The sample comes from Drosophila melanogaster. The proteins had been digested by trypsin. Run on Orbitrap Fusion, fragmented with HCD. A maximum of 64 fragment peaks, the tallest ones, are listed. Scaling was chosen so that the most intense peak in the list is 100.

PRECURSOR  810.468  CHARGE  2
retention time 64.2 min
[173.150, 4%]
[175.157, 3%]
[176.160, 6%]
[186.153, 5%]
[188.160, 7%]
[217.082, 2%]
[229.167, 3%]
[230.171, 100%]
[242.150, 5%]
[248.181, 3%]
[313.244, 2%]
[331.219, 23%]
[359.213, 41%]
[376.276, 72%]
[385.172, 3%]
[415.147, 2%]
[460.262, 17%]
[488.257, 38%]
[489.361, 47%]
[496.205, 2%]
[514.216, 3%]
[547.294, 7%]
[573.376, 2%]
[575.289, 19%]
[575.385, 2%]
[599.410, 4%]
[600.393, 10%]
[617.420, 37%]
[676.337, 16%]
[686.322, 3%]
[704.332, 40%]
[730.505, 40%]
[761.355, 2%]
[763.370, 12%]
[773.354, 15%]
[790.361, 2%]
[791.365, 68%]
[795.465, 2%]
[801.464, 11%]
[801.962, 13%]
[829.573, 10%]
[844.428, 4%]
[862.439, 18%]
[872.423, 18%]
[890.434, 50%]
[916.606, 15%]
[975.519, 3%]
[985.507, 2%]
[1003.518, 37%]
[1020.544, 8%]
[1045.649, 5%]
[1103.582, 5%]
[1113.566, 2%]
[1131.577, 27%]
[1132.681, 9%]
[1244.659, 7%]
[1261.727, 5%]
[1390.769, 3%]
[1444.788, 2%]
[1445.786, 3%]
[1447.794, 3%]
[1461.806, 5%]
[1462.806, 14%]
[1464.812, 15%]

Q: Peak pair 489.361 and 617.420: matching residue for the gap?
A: The distance between the peaks is 128.059, which fits the residue mass of glutamine (Q), 128.059.

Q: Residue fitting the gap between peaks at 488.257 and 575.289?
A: Here the gap is 87.032, a match for serine (S) with its residue mass of 87.032.

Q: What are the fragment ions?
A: y1+ 376.276; y2+ 489.361; y3+ 617.420; y4+ 730.505; y5+ 829.573; y6+ 916.606; y7+ 1045.649; y8+ 1132.681; y9+ 1261.727; b1+ 359.213; b2+ 488.257; b3+ 575.289; b4+ 704.332; b5+ 791.365; b6+ 890.434; b7+ 1003.518; b8+ 1131.577; b9+ 1244.659; y3-H2O+ 599.410; y3-NH3+ 600.393; b4-H2O+ 686.322; b5-H2O+ 773.354; b6-H2O+ 872.423; b7-H2O+ 985.507; b8-H2O+ 1113.566; a1+ 331.219; a2+ 460.262; a3+ 547.294; a4+ 676.337; a5+ 763.370; a6+ 862.439; a7+ 975.519; a8+ 1103.582; p-H2O++ 801.464; p-NH3++ 801.962; internal-ES 217.082; internal-LQ 242.150; intact tag 230.171

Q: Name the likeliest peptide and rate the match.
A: [TMT6plex]-EESESVLQLK[TMT6plex] - 0.99

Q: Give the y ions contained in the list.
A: y1, y2, y3, y4, y5, y6, y7, y8 and y9.

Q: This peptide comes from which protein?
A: Serine/threonine-protein phosphatase 2B catalytic subunit 2 (Pp2B-14D, Q27889), residues 483 to 492; it is shared, with other genes numbering 2.

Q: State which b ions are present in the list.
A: b1, b2, b3, b4, b5, b6, b7, b8 and b9.

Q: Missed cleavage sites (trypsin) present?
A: Zero.